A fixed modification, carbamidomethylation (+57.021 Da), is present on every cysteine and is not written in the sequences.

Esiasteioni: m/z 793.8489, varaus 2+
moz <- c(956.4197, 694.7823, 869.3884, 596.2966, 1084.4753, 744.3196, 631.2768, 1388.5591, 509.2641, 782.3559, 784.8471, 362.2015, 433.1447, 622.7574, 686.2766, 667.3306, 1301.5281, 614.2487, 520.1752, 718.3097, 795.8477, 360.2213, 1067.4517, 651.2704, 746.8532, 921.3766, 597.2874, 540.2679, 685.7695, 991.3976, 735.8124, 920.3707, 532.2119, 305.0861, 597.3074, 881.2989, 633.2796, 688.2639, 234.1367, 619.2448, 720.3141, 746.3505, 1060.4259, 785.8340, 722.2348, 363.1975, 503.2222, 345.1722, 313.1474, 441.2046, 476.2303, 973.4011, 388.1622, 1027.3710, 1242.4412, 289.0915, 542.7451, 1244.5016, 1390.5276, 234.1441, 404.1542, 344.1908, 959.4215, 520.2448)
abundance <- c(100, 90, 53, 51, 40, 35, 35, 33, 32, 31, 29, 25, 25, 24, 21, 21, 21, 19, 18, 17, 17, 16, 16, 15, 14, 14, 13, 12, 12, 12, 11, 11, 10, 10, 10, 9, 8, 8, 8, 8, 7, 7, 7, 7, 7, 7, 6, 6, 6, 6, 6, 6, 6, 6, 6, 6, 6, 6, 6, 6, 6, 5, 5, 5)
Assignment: VVSGCQSSDASFQSK (99%)
Formula: C64H103N19O26S; Calculated mass: 1585.7042 Da; Precursor mass error: -13.2 ppm; Share of listed intensity explained: 77%; Bonds covered: 13 of 14; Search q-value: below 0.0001; Precursor neutral mass: 1585.683 Da
Matched peaks:
- y2, 234.1441
- int. CQ, 289.0915
- int. SGC, 305.0861
- y3-H2O, 344.1908
- y3-NH3, 345.1722
- y3, 362.2015
- int. VSGC, 404.1542
- int. SGCQ, 433.1447
- b5, 503.2222
- y4, 509.2641
- y10^2+, 542.7451
- y5, 596.2966
- b6-NH3, 614.2487
- y11^2+, 622.7574
- b6, 631.2768
- y12^2+, 651.2704
- y6, 667.3306
- y13-H2O^2+, 685.7695
- y13-NH3^2+, 686.2766
- y13^2+, 694.7823
- b7, 718.3097
- y14-NH3^2+, 735.8124
- y14^2+, 744.3196
- y7, 782.3559
- precursor-H2O^2+, 784.8471
- y8, 869.3884
- b9, 920.3707
- y9, 956.4197
- b10-H2O, 973.4011
- b10, 991.3976
- b11-H2O, 1060.4259
- y10-NH3, 1067.4517
- y10, 1084.4753
- y11, 1244.5016
- y12, 1301.5281
- y13, 1388.5591

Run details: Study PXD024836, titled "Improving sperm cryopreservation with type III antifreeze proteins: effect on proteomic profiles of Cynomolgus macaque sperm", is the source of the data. Protease for the digest: trypsin. The mass spectrometer was timsTOF Pro.